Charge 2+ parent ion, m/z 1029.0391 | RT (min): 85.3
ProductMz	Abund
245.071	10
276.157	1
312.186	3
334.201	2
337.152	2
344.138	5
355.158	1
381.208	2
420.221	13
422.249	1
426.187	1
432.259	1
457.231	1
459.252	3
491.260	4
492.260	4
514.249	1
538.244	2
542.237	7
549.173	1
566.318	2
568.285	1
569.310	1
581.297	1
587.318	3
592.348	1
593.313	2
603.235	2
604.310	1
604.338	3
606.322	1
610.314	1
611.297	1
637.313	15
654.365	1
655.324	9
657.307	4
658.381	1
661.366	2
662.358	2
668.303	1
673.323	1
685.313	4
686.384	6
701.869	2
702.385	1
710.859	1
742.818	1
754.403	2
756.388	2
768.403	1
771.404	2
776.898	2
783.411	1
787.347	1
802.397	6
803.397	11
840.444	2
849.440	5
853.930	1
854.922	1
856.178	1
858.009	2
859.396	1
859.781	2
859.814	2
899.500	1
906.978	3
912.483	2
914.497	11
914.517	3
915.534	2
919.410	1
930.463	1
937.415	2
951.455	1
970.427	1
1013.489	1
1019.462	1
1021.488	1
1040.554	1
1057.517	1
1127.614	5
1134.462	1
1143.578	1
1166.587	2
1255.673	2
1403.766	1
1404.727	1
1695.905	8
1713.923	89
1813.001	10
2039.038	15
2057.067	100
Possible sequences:
  DEVPTLFQVNGPVGLASWK - 0.99
Modified residues: none
Molecular formula: C95H145N23O28
Calculated monoisotopic mass: 2056.0629 Da
Mass error: +0.3 ppm
Precursor neutral mass: 2056.064 Da
Fragment annotation: 420.221 [y3]; 491.260 [y4]; 604.338 [y5]; 661.366 [y6]; 914.517 [y9]; 1127.614 [y11]; 1255.673 [y12]; 701.869 [y13^2+]; 1713.923 [y16]; 1813.001 [y17]; 542.237 [b5]; 655.324 [b6]; 802.397 [b7]; 930.463 [b8]; 1143.578 [b10]; 587.318 [y5-NH3]; 1695.905 [y16-H2O]; 637.313 [b6-H2O]; 514.249 [a5]; 2057.067 [precursor]; 686.384 [internal PTLFQV]

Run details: Digestion: trypsin.